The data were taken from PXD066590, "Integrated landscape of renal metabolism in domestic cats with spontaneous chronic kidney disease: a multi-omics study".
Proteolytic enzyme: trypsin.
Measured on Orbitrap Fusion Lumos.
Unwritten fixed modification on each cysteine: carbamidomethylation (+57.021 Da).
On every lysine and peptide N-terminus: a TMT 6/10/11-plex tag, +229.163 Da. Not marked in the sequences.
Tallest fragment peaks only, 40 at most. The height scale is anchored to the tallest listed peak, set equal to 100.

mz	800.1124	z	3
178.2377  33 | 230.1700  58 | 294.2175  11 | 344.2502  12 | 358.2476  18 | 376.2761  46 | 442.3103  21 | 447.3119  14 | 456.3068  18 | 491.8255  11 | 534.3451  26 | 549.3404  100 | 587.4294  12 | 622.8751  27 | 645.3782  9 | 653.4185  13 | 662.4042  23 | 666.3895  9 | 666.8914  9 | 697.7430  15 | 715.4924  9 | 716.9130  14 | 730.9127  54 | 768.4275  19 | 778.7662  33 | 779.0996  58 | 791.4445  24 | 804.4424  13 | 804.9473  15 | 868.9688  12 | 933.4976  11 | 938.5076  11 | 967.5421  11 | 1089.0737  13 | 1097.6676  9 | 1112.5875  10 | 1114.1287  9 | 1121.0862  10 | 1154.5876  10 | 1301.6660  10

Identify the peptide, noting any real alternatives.
KQPVADFSEFEQSAK (prob. 99%)

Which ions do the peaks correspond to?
[(376.2761, "y(1)"), (447.3119, "y(2)"), (534.3451, "y(3)"), (662.4042, "y(4)"), (791.4445, "y(5)"), (938.5076, "y(6)"), (1154.5876, "y(8)"), (1301.6660, "y(9)"), (587.4294, "b(1)"), (294.2175, "b(1)²⁺"), (715.4924, "b(2)"), (358.2476, "b(2)²⁺"), (456.3068, "b(4)²⁺"), (491.8255, "b(5)²⁺"), (1097.6676, "b(6)"), (549.3404, "b(6)²⁺"), (622.8751, "b(7)²⁺"), (666.3895, "b(8)²⁺"), (730.9127, "b(9)²⁺"), (804.4424, "b(10)²⁺"), (868.9688, "b(11)²⁺"), (645.3782, "y(4)-NH3"), (230.1700, "tag ion"), (666.8914, "b(8)²⁺ 13C"), (804.9473, "b(10)²⁺ 13C")]